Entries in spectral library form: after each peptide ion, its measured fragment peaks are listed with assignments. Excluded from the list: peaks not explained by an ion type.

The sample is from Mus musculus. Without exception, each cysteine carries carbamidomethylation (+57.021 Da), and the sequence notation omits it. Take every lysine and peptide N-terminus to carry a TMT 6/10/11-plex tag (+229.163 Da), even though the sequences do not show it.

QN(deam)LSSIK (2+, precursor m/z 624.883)
229.119 2 N(deam)L internal
230.171 100 tag ion
330.234 24 a1
358.229 30 b1
376.276 61 y1
456.230 3 b2-NH3
473.257 97 b2
489.361 18 y2
558.346 6 a3
576.393 24 y3
586.341 25 b3
615.877 5 prec-H2O^2
616.373 6 prec-NH3^2
645.379 5 a4
645.415 2 y4-H2O
655.364 3 b4-H2O
663.425 33 y4
673.373 28 b4
732.411 10 a5
742.396 14 b5-H2O
758.499 2 y5-H2O
760.405 36 b5
776.510 31 y5
845.495 9 a6
855.479 8 b6-H2O
873.487 12 b6
891.543 24 y6
Probability correct: 99%

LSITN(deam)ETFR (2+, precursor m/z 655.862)
112.087 6 imm(R-NH3)
120.081 45 imm(F)
158.093 18 y1-NH3
173.129 8 SI-CO internal
175.120 50 y1
201.124 11 SI internal
217.083 6 TN(deam) internal
221.129 12 TF-CO internal
230.171 100 tag ion
245.077 6 N(deam)E internal
249.124 6 TF internal
305.161 16 y2-NH3
315.260 21 a1
322.188 8 y2
343.255 26 b1
346.125 7 TN(deam)E internal
423.236 22 y3
430.287 29 b2
515.376 7 a3
543.372 18 b3
552.279 55 y4
644.419 10 b4
759.447 53 b5
768.355 8 y6
860.495 7 a6
881.439 6 y7
888.490 23 b6
968.471 24 y8
971.527 6 b7-H2O
989.538 8 b7
Probability correct: 99%

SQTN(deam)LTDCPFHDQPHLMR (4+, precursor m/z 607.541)
110.072 45 imm(H)
120.081 9 imm(F)
133.044 21 imm(C(cam))
175.120 12 y1
189.087 4 TN(deam)-CO internal
199.072 4 TN(deam)-H2O internal
215.140 5 LT internal
217.082 8 TN(deam) internal
230.171 18 tag ion
235.119 7 PH internal
253.094 11 HD internal
276.066 6 DC internal
285.135 7 FH internal
306.160 7 y2
317.203 12 b1
381.153 4 HDQ internal
405.160 5 CPF internal
417.267 4 a2
419.245 10 y3
445.262 24 b2
497.217 6 PFHD internal
517.255 15 y8^2
528.299 7 b3-H2O
546.310 11 b3
556.303 8 y4
590.789 5 y9^2
636.328 5 y5-NH3
639.316 5 y10^2
643.328 4 b4-H2O
653.357 34 y5
661.337 100 b4
764.386 9 y6-NH3
774.422 12 b5
781.416 28 y6
896.443 27 y7
990.497 8 b7
1033.503 17 y8
1180.571 7 y9
1277.624 9 y10
Probability correct: 99%